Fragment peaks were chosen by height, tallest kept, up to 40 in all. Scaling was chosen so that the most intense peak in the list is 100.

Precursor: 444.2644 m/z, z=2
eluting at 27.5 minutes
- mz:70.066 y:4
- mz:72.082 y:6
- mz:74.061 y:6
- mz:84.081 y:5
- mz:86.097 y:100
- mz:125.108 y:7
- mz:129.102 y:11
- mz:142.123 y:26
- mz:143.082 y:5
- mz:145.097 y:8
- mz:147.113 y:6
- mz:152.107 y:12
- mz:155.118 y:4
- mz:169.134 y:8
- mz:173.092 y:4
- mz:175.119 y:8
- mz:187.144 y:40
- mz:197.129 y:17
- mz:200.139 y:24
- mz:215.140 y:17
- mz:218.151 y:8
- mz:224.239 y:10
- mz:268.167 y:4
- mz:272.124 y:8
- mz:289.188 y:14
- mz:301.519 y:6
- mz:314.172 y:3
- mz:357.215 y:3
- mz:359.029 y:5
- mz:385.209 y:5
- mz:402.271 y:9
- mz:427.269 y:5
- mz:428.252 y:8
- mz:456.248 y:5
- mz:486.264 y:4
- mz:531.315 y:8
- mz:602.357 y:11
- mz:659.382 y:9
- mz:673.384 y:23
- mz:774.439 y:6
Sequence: LTAAEIAAK
P(correct): 0.99
Modifications: none
Monoisotopic mass: 886.5124 Da
Order not shown by the fragments: none
Assignments: {"74.061": "immonium T", "84.081": "immonium K-NH3", "86.097": "immonium L/I", "129.102": "y1-H2O", "143.082": "internal-AA", "145.097": "internal-TA-CO", "147.113": "y1", "173.092": "internal-TA", "187.144": "a2", "197.129": "b2-H2O", "200.139": "y2-H2O", "215.140": "b2", "218.151": "y2", "268.167": "b3-H2O", "272.124": "internal-AAE", "289.188": "y3", "314.172": "internal-AEI", "357.215": "b4", "385.209": "internal-AAEI", "402.271": "y4", "531.315": "y5", "602.357": "y6", "673.384": "y7", "774.439": "y8"}

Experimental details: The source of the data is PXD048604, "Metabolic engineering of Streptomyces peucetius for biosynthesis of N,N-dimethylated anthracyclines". Sample organism: Streptomyces peucetius subsp. caesius. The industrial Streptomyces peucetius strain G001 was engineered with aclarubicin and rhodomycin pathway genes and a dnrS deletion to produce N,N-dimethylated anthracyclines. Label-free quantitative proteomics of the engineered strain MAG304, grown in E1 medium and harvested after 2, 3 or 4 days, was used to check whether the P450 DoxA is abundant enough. The enzyme used for digestion was trypsin. The mass spectrometer used was Q Exactive HF, with HCD as the fragmentation method.